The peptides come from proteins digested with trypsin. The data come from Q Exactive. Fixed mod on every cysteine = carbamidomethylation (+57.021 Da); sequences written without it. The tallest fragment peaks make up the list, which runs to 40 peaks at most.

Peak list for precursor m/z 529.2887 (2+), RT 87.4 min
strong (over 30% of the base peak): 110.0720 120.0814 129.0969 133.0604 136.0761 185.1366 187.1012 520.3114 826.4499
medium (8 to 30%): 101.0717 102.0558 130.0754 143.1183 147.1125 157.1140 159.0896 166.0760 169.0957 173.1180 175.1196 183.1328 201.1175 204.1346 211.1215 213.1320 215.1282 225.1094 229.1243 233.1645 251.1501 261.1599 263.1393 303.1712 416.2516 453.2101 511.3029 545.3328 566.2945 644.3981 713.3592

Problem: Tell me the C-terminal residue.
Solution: Asparagine [N].

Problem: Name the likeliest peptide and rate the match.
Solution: IFIHSLDVN 0.95

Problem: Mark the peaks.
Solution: 110.07: Imm-H; 120.08: Imm-F; 133.06: y1; 233.16: a2; 261.16: b2; 453.21: internal HSLD; 511.30: b4; 826.45: b7

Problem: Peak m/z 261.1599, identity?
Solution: At m/z 261.1599: b2, corresponding to the first 2 residues (IF), charge 1+.

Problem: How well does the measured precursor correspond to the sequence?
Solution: A theoretical m/z of 529.2875 puts the error at +2.3 ppm.

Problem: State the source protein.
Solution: BPI fold-containing family A member 2 (BPIFA2, Q96DR5), residues 222 to 230.

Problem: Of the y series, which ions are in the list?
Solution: y1.